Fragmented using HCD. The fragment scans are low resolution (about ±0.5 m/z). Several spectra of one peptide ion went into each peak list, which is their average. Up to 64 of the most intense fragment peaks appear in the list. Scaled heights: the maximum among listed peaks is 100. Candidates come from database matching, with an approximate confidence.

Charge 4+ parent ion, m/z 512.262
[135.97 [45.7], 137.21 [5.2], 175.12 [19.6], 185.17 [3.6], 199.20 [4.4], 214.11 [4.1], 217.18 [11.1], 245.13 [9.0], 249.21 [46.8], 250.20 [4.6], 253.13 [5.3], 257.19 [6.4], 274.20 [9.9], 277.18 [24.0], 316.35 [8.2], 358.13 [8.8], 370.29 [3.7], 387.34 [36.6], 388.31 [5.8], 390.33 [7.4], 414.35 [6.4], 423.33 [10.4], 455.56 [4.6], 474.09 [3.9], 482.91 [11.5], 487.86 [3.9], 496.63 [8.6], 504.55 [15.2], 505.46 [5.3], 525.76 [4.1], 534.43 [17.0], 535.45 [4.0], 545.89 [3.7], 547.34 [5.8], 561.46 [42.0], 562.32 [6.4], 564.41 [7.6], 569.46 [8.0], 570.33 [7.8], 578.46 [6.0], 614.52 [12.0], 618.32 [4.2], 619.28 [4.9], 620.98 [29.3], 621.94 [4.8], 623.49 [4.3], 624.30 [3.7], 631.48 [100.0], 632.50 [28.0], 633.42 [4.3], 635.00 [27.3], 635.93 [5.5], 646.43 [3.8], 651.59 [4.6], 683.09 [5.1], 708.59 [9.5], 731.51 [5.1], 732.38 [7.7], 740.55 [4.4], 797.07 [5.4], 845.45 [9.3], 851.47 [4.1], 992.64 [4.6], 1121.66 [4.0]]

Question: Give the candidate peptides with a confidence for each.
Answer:
* LYILDHHDNFM[Oxidation]PFLVR - 99%

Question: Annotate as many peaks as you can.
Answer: 135.97 immonium Y, 175.12 y1+, 249.21 a2+, 257.19 y2-NH3+, 274.20 y2+, 277.18 b2+, 316.35 y5++, 370.29 y3-NH3+, 387.34 y3+, 388.31 y3+ iso1, 390.33 b3+, 504.55 b8++, 534.43 y4+, 535.45 y4+ iso1, 561.46 b9++, 618.32 b5+, 631.48 y5+, 632.50 y5+ iso1, 635.00 b10++, 646.43 y10++, 708.59 b11++, 1121.66 b9+

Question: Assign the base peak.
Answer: m/z 631.48 is y5+: the last 5 residues (PFLVR), charge 1+.